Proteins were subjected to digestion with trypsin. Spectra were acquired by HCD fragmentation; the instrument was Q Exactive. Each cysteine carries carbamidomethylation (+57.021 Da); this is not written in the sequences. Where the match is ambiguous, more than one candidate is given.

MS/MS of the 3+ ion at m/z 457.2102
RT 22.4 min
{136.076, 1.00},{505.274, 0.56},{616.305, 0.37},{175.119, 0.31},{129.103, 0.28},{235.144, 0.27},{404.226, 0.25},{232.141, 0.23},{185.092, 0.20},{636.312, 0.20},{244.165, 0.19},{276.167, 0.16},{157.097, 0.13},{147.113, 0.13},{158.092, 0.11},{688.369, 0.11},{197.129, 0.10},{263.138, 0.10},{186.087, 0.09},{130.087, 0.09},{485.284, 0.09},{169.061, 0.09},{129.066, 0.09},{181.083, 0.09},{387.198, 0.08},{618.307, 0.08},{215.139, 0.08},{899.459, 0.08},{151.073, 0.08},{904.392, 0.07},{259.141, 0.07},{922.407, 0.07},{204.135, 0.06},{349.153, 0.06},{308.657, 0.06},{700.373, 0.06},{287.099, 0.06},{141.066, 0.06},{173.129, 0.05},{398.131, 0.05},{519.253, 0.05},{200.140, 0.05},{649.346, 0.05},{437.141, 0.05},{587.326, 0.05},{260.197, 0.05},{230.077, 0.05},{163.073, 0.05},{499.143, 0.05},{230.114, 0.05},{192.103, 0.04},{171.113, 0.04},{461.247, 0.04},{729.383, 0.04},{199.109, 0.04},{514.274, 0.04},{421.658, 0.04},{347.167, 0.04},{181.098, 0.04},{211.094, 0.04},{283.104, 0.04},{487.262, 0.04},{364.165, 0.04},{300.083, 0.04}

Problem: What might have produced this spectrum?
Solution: VYGQGGGDMTQTR
Estimated probability: 99%
Also possible: -

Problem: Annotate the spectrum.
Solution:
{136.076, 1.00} imm Y,{505.274, 0.56} y4+,{616.305, 0.37} ?,{175.119, 0.31} y1+,{129.103, 0.28} ?,{235.144, 0.27} a2+,{404.226, 0.25} y3+,{232.141, 0.23} ?,{185.092, 0.20} ?,{636.312, 0.20} y5+,{244.165, 0.19} ?,{276.167, 0.16} y2+,{157.097, 0.13} ?,{147.113, 0.13} ?,{158.092, 0.11} y1-NH3+,{688.369, 0.11} ?,{197.129, 0.10} ?,{263.138, 0.10} b2+,{186.087, 0.09} internal-GQ,{130.087, 0.09} ?,{485.284, 0.09} ?,{169.061, 0.09} ?,{129.066, 0.09} ?,{181.083, 0.09} ?,{387.198, 0.08} y3-NH3+,{618.307, 0.08} y5-H2O+,{215.139, 0.08} ?,{899.459, 0.08} ?,{151.073, 0.08} ?,{904.392, 0.07} y9-H2O+,{259.141, 0.07} y2-NH3+,{922.407, 0.07} y9+,{204.135, 0.06} ?,{349.153, 0.06} internal-YGQ,{308.657, 0.06} ?,{700.373, 0.06} ?,{287.099, 0.06} internal-GGGD,{141.066, 0.06} ?,{173.129, 0.05} ?,{398.131, 0.05} ?,{519.253, 0.05} ?,{200.140, 0.05} ?,{649.346, 0.05} ?,{437.141, 0.05} ?,{587.326, 0.05} ?,{260.197, 0.05} ?,{230.077, 0.05} internal-GGD,{163.073, 0.05} ?,{499.143, 0.05} ?,{230.114, 0.05} internal-TQ,{192.103, 0.04} ?,{171.113, 0.04} ?,{461.247, 0.04} ?,{729.383, 0.04} ?,{199.109, 0.04} ?,{514.274, 0.04} ?,{421.658, 0.04} ?,{347.167, 0.04} ?,{181.098, 0.04} ?,{211.094, 0.04} ?,{283.104, 0.04} ?,{487.262, 0.04} y4-H2O+,{364.165, 0.04} ?,{300.083, 0.04} ?